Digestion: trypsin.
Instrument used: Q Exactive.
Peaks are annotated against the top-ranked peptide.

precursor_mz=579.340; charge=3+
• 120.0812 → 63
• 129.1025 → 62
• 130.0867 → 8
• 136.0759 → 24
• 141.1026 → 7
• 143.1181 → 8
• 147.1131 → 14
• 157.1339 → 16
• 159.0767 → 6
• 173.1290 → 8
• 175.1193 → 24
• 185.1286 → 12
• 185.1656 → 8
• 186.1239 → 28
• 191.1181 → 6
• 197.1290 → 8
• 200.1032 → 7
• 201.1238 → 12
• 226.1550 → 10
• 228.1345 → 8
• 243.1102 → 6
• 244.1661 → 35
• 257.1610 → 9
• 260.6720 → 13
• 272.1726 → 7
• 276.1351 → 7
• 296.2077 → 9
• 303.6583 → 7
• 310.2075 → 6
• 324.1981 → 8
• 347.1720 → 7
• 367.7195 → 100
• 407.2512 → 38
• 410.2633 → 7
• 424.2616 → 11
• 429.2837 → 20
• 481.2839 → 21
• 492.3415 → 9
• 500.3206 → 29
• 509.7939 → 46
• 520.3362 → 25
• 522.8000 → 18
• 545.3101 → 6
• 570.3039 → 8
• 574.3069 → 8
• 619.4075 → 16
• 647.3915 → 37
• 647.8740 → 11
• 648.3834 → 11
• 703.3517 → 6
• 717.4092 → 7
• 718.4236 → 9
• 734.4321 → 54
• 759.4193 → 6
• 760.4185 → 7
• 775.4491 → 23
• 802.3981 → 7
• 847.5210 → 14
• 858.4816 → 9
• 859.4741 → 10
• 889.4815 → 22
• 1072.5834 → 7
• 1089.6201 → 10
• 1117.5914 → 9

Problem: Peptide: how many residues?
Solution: Its length is 16 residues.

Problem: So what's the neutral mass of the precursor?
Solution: In daltons, 1734.998, from (m/z − 1.00728) × 3.

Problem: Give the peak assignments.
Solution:
* 147.11 = y_1 +K
* 244.17 = y_2 +P
* 429.28 = y_4 +GK
* 500.32 = y_5 +A
* 647.39 = y_6 +F
* 324.20 = y_6^2+
* 718.42 = y_7 +A
* 775.45 = y_8 +G
* 407.25 = b_3 +RLH
* 520.34 = b_4 +L
* 260.67 = b_4^2+
* 619.41 = b_5 +V
* 310.21 = b_5^2+
* 734.43 = b_6 +D
* 367.72 = b_6^2+
* 847.52 = b_7 +L
* 424.26 = b_7^2+
* 481.28 = b_8^2+ +N
* 509.79 = b_9^2+ +G
* 1089.62 = b_10 +A
* 545.31 = b_10^2+
* 129.10 = y_1-18
* 130.09 = y_1-17
* 226.16 = y_2-18
* 717.41 = b_6-17
* 1072.58 = b_10-17
* 492.34 = a_4
* 186.12 = int GK
* 228.13 = int LN
* 243.11 = int NGA
* 257.16 = int AGK
* 276.14 = int GAF
* 347.17 = int GAFA
* 120.08 = immonium F

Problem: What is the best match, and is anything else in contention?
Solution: RLHLVDLNGAFAGKPK, probability 0.99

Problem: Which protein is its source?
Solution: 1-(5-phosphoribosyl)-5-[(5-phosphoribosylamino)methylideneamino] imidazole-4-carboxamide isomerase (hisA, A0A2S8IPK6, Burkholderia cepacia), residues 46 to 61; number of other genes with the same peptide: 2.

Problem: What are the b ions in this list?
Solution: b3, b4, b5, b6, b7, b8, b9 and b10.

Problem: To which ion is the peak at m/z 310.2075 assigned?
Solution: m/z: 310.2075 | Ion: b_5^2+ | Description: the first 5 residues (RLHLV), charge 2+

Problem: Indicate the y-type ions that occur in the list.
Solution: y1, y2, y4, y5, y6, y7 and y8.